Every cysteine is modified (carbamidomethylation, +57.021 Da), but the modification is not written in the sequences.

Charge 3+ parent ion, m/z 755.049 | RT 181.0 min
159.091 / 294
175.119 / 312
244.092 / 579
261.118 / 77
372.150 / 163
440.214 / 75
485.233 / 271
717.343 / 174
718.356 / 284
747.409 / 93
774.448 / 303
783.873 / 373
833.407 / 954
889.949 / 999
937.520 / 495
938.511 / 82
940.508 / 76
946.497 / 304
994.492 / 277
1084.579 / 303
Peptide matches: {"AGDQLIVNACHFYSGATLAVR": "90%"}
Monoisotopic mass: 2262.1215 Da; Share of listed intensity explained: 82%; Bonds covered: 9 of 20; Species: Pseudomonas putida; Stretches of unproven order: A1-D3, N8-H11, S14-V20
Explained peaks: 175.119: y1 | 244.092: b3 | 372.150: b4 | 485.233: b5 | 718.356: y13-NH3²⁺ | 774.448: y8 | 783.873: y14²⁺ | 833.407: y15²⁺ | 889.949: y16²⁺ | 937.520: y9 | 946.497: y17²⁺ | 1084.579: y10

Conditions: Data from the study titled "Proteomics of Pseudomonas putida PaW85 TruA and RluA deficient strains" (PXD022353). The sample is from Pseudomonas putida KT2440. The sample: strain: PaW85 (KT2440 isogenic); material: whole cells; genotype: truA deletion; medium: M9 glucose + casamino acids; time: mid-log phase. The protease here was trypsin. For these measurements the instrument was LTQ Orbitrap XL.